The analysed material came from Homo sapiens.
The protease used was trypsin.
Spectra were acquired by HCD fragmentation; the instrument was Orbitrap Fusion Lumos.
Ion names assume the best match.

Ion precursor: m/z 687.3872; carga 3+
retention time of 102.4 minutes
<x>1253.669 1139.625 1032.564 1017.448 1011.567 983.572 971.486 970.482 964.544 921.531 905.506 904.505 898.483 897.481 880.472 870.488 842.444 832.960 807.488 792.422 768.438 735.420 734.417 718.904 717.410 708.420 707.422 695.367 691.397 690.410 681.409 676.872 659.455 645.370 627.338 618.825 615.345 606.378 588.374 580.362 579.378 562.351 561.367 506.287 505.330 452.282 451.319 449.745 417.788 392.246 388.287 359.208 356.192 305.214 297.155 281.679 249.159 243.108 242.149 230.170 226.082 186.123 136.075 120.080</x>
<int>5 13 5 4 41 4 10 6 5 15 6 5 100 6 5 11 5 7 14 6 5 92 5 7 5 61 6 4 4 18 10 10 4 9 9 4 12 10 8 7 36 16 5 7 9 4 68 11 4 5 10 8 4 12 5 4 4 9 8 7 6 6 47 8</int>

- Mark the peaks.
  451.319: y1 +K(+304.21), 579.378: y2 +Q, 708.420: y3 +E, 807.488: y4 +V, 921.531: y5 +N, 392.246: b1 +(+304.21)-S, 505.330: b2 +L, 606.378: b3 +T, 735.420: b4 +E, 898.483: b5 +Y, 1011.567: b6 +L, 1139.625: b7 +Q, 1253.669: b8 +N, 561.367: y2-H2O, 562.351: y2-NH3, 281.679: y2-NH3++, 690.410: y3-H2O, 691.397: y3-NH3, 904.505: y5-NH3, 1032.564: y6-NH3, 717.410: b4-H2O, 880.472: b5-H2O, 707.422: a4, 870.488: a5, 983.572: a6, 242.149: LQ internal, 243.108: QN internal, 356.192: LQN internal, 136.075: Imm-Y, 305.214: intact tag, 905.506: y5-NH3 isotope

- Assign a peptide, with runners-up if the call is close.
  (+304.21)-SLTEYLQNVEQK(+304.21)
How sure: 99%
Not ruled out: none

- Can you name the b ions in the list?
  b1, b2, b3, b4, b5, b6, b7 and b8.

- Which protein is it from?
  Kinesin-1 heavy chain (KIF5B, P33176), residues 645 to 656.

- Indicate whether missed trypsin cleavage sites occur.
  No.

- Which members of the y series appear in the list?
  y1, y2, y3, y4 and y5.